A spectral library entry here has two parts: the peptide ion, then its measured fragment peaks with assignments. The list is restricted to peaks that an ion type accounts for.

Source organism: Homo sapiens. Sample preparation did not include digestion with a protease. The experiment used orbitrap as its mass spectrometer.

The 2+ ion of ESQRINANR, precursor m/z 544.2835
<peaks>
112.09 ... 5 = immonium R-NH3
157.11 ... 2 = y1-H2O
158.09 ... 3 = y1-NH3
175.12 ... 16 = y1
189.09 ... 4 = a2
199.07 ... 3 = b2-H2O
272.14 ... 2 = y2-NH3
289.16 ... 2 = y2
327.13 ... 3 = b3-H2O
360.20 ... 3 = y3
427.73 ... 2 = y7-NH3(2+)
457.22 ... 3 = y4-NH3
474.24 ... 14 = y4
483.23 ... 2 = b4-H2O
501.24 ... 6 = b4
535.77 ... 3 = prec-NH3(2+)
570.30 ... 2 = y5-NH3
587.33 ... 17 = y5
710.36 ... 2 = b6-H2O
726.40 ... 9 = y6-NH3
728.37 ... 3 = b6
771.41 ... 4 = a7
799.40 ... 3 = b7
854.46 ... 4 = y7-NH3
885.45 ... 2 = a8
895.44 ... 2 = b8-H2O
913.45 ... 8 = b8
941.49 ... 4 = y8-NH3
958.52 ... 22 = y8
1087.56 ... 100 = prec
</peaks>
Estimated confidence: 99%

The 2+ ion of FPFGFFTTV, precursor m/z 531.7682
<peaks>
118.09 ... 28 = y1
120.08 ... 100 = immonium F
201.12 ... 9 = y2-H2O
205.10 ... 7 = int. FG
217.13 ... 24 = a2
219.13 ... 22 = y2
245.13 ... 22 = b2
267.15 ... 3 = int. FF-CO
295.14 ... 2 = int. FF
302.15 ... 22 = int. PFG
352.17 ... 10 = int. FGF
392.20 ... 3 = b3
421.22 ... 24 = a4
449.22 ... 30 = b4
499.23 ... 4 = int. FGFF
568.29 ... 33 = a5
596.29 ... 21 = b5
715.36 ... 6 = a6
743.35 ... 2 = b6
826.39 ... 3 = b7-H2O
</peaks>
Estimated confidence: 99%

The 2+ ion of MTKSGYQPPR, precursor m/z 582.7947
<peaks>
112.09 ... 2 = immonium R-NH3
136.08 ... 5 = immonium Y
175.12 ... 6 = y1
205.10 ... 6 = a2
212.14 ... 6 = int. TK-H2O
226.12 ... 6 = int. QP
230.15 ... 10 = int. TK
233.10 ... 2 = b2
255.15 ... 4 = y2-NH3
352.20 ... 12 = y3-NH3
369.22 ... 18 = y3
458.24 ... 2 = y8-NH3(2+)
497.28 ... 4 = y4
660.35 ... 5 = y5
717.37 ... 29 = y6
786.39 ... 4 = y7-H2O
804.40 ... 100 = y7
932.49 ... 38 = y8
1033.54 ... 11 = y9
</peaks>
Estimated confidence: 99%

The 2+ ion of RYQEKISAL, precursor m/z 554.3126
<peaks>
84.08 ... 22 = immonium K-NH3
86.10 ... 100 = immonium L/I
101.07 ... 18 = immonium Q
132.10 ... 28 = y1
136.08 ... 13 = immonium Y
203.14 ... 16 = y2
290.17 ... 5 = y3
344.18 ... 5 = b5-H2O(2+)
409.73 ... 24 = b6(2+)
448.23 ... 8 = b3
479.76 ... 9 = b8-H2O(2+)
545.79 ... 21 = prec-NH3(2+)
577.27 ... 45 = b4
705.37 ... 75 = b5
790.45 ... 47 = a6
800.44 ... 51 = b6-H2O
818.46 ... 38 = b6
905.49 ... 34 = b7
948.53 ... 57 = a8
976.52 ... 30 = b8
</peaks>
Estimated confidence: 99%